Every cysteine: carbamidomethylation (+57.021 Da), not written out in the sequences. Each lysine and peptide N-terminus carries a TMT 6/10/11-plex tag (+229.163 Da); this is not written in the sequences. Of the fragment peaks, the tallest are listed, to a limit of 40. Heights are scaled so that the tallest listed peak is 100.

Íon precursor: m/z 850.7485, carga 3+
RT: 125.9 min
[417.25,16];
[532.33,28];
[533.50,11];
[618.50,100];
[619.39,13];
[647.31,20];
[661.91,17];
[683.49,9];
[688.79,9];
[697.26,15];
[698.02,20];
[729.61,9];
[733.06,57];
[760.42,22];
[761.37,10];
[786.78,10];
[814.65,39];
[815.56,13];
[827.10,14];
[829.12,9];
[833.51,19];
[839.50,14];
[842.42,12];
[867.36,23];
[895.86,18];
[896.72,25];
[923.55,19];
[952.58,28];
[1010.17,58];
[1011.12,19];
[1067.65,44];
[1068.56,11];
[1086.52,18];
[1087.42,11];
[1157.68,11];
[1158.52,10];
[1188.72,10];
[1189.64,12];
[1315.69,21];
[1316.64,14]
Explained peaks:
417.25 y3 +LER
532.33 y4 +D
647.31 y5 +N[Deamidated]
760.42 y6 +L
923.55 y7 +Y
1086.52 y8 +Y
1157.68 y9 +A
1315.69 y11 +SA
618.50 b8(2+)
661.91 b9(2+) +S
697.26 b10(2+) +A
733.06 b11(2+) +A
814.65 b12(2+) +Y
895.86 b13(2+) +Y
952.58 b14(2+) +L
1010.17 b15(2+) +N[Deamidated]
1067.65 b16(2+) +D
1188.72 b18(2+) +LE
533.50 y4 isotope
761.37 y6 isotope
1087.42 y8 isotope
1158.52 y9 isotope
1316.64 y11 isotope
Likeliest peptide: SREYQLNDSAAYYLN[Deamidated]DLER
Confidence: 99%
Other candidates: none close
Mods: deamidation on N15
Chemical formula: C108[13C]4H169N28[15N]O39
Share of listed intensity explained: 71%
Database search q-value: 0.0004
Protein's organism: Homo sapiens
Order not shown by the fragments: S1-D8, L17-E18

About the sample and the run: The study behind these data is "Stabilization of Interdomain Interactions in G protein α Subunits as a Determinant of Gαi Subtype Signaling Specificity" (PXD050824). The sample was sourced from Homo sapiens. Proteins were digested with trypsin. Instrument: Orbitrap Fusion, CID. Fragments were measured at unit resolution, so match them within 0.5 m/z.